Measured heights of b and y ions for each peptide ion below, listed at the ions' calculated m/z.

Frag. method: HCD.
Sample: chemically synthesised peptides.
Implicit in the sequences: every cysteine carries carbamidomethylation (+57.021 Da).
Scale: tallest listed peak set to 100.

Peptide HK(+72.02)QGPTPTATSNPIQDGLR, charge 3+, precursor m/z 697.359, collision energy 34
[175.119,21] <y1>, [288.203,5] <y2>, [338.182,35] <b2>, [345.224,35] <y3>, [361.185,7] <b6²⁺>, [399.727,14] <y7²⁺>, [460.251,6] <y4>, [466.241,5] <b3>
[523.262,12] <b4>, [588.310,29] <y5>, [685.357,6] <y13²⁺>, [701.394,11] <y6>, [721.363,64] <b6>, [798.447,100] <y7>, [912.490,37] <y8>, [919.463,12] <b8>
[990.500,13] <b9>, [999.522,27] <y9>, [1100.569,21] <y10>, [1171.607,9] <y11>, [1272.654,8] <y12>, [1292.623,8] <b12>

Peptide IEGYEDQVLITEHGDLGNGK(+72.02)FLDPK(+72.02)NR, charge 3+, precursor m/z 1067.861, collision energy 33
[175.119,29] <y1>, [243.134,16] <b2>, [300.155,16] <b3>, [586.331,100] <y4>, [701.358,11] <y5>, [814.442,8] <y6>, [850.394,11] <b15²⁺>, [906.455,7] <y15²⁺>
[934.415,9] <b8>, [961.510,18] <y7>, [1134.585,13] <y19²⁺>, [1218.648,7] <y9>

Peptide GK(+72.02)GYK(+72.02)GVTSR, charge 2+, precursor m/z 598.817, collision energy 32
[175.119,15] <y1>, [258.145,38] <b2>, [260.148,1] <y5²⁺>, [262.151,7] <y2>, [315.166,23] <b3>, [360.206,8] <y6²⁺>, [363.199,16] <y3>, [441.738,5] <y7²⁺>
[462.267,5] <y4>, [470.248,2] <y8²⁺>, [478.230,7] <b4>, [519.289,40] <y5>, [570.306,5] <y9²⁺>, [678.346,3] <b5>, [719.405,33] <y6>, [735.367,1] <b6>
[834.436,1] <b7>, [882.468,29] <y7>, [935.483,1] <b8>, [939.489,100] <y8>

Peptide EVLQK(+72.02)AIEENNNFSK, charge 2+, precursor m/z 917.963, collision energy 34
[147.113,21] <y1>, [229.118,72] <b2>, [234.145,27] <y2>, [342.202,14] <b3>, [381.213,19] <y3>, [470.261,15] <b4>, [495.256,22] <y4>, [609.299,23] <y5>
[670.377,14] <b5>, [723.342,32] <y6>, [741.414,10] <b6>, [852.385,42] <y7>, [981.427,78] <y8>, [1094.511,74] <y9>, [1165.548,100] <y10>, [1365.664,45] <y11>
[1493.723,7] <y12>, [1606.807,4] <y13>

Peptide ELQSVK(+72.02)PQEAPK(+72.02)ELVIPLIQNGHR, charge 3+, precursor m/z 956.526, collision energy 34
[175.119,43] <y1>, [243.134,7] <b2>, [371.193,12] <b3>, [458.225,7] <b4>, [467.764,7] <y8²⁺>, [557.293,5] <b5>, [611.301,8] <y5>, [724.385,14] <y6>
[740.388,8] <b12²⁺>, [757.409,10] <b6>, [934.522,100] <y8>, [1047.606,32] <y9>, [1146.674,20] <y10>, [1259.758,9] <y11>, [1388.801,6] <y12>, [1479.769,9] <b12>
[1685.970,14] <y14>

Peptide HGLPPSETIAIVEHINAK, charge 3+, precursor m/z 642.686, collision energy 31
[147.113,37] <y1>, [195.088,66] <b2>, [218.150,2] <y2>, [251.642,13] <b5²⁺>, [308.172,46] <b3>, [332.193,26] <y3>, [356.193,7] <y6²⁺>, [405.224,4] <b4>
[405.727,3] <y7²⁺>, [410.203,78] <b8²⁺>, [445.277,21] <y4>, [462.269,11] <y8²⁺>, [466.745,25] <b9²⁺>, [497.788,14] <y9²⁺>, [554.330,8] <y10²⁺>, [582.336,42] <y5>
[604.854,8] <y11²⁺>, [711.378,41] <y6>, [718.352,22] <b7>, [809.944,54] <y15²⁺>, [810.447,100] <y7>, [819.400,75] <b8>, [866.486,5] <y16²⁺>, [894.996,8] <y17²⁺>
[923.531,54] <y8>, [932.484,2] <b9>, [994.568,46] <y9>, [1003.521,14] <b10>, [1107.652,8] <y10>, [1116.605,2] <b11>, [1344.716,4] <b13>

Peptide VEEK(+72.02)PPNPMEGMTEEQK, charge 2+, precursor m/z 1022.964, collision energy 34
[147.113,13] <y1>, [229.118,41] <b2>, [275.171,7] <y2>, [358.161,15] <b3>, [404.214,7] <y3>, [533.257,11] <y4>, [558.277,16] <b4>, [590.255,6] <y10²⁺>
[634.304,8] <y5>, [695.802,10] <y12²⁺>, [744.329,100] <y13²⁺>, [822.366,24] <y7>, [951.409,15] <y8>, [1179.502,68] <y10>, [1293.545,12] <y11>, [1390.598,25] <y12>
[1487.651,99] <y13>

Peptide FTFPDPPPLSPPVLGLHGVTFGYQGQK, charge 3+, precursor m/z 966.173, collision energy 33
[147.113,9] <y1>, [249.123,29] <b2>, [332.193,25] <y3>, [396.192,7] <b3>, [460.251,15] <y4>, [493.245,3] <b4>, [608.271,6] <b5>, [611.304,26] <y11²⁺>
[623.315,8] <y5>, [680.336,23] <y6>, [696.357,5] <y13²⁺>, [752.899,6] <y14²⁺>, [827.405,18] <y7>, [850.960,5] <y16²⁺>, [899.486,100] <y17²⁺>, [928.452,40] <y8>
[943.002,35] <y18²⁺>, [999.544,9] <y19²⁺>, [1027.521,12] <y9>, [1048.070,49] <y20²⁺>, [1084.542,62] <y10>, [1096.597,86] <y21²⁺>, [1145.123,75] <y22²⁺>, [1221.601,33] <y11>
[1334.685,5] <y12>, [1391.707,23] <y13>, [1392.720,19] <b13>, [1504.791,12] <y14>, [1505.804,9] <b14>, [1700.912,10] <y16>, [1797.965,32] <y17>, [1884.997,7] <y18>

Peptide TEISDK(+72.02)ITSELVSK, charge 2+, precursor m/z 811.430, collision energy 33
[147.113,8] <y1>, [231.098,100] <b2>, [234.145,25] <y2>, [333.213,13] <y3>, [344.182,9] <b3>, [431.214,12] <b4>, [446.297,14] <y4>, [538.814,1] <y9²⁺>
[546.241,2] <b5>, [575.340,7] <y5>, [662.372,15] <y6>, [696.385,1] <y12²⁺>, [746.357,6] <b6>, [763.420,48] <y7>, [859.441,4] <b7>, [876.504,29] <y8>
[960.488,2] <b8>, [1076.620,15] <y9>, [1191.647,17] <y10>, [1278.679,49] <y11>, [1391.763,13] <y12>

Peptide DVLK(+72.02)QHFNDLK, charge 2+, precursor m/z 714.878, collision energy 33
[147.113,71] <y1>, [215.103,91] <b2>, [260.197,100] <y2>, [328.187,18] <b3>, [375.224,10] <y3>, [387.201,3] <y6²⁺>, [489.267,31] <y4>, [528.303,16] <b4>
[551.288,26] <y8²⁺>, [607.830,34] <y9²⁺>, [636.335,51] <y5>, [656.361,6] <b5>, [657.364,6] <y10²⁺>, [773.394,78] <y6>, [793.420,17] <b6>, [901.453,40] <y7>
[940.489,12] <b7>, [1054.532,8] <b8>, [1101.569,64] <y8>, [1169.559,62] <b9>, [1214.653,38] <y9>, [1282.643,8] <b10>

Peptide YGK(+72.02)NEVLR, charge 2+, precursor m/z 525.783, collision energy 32
[175.119,44] <y1>, [221.092,17] <b2>, [288.203,28] <y2>, [387.271,21] <y3>, [415.740,11] <y6²⁺>, [421.208,40] <b3>, [444.251,9] <y7²⁺>, [516.314,24] <y4>
[535.251,4] <b4>, [630.357,93] <y5>, [664.294,3] <b5>, [763.362,1] <b6>, [830.473,34] <y6>, [876.446,1] <b7>, [887.495,100] <y7>

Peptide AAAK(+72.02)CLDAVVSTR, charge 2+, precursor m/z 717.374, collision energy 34
[143.081,35] <b2>, [175.119,39] <y1>, [214.119,20] <b3>, [276.167,9] <y2>, [363.199,50] <y3>, [414.235,22] <b4>, [462.267,47] <y4>, [486.745,2] <b9²⁺>
[561.336,28] <y5>, [632.373,75] <y6>, [747.400,93] <y7>, [860.484,100] <y8>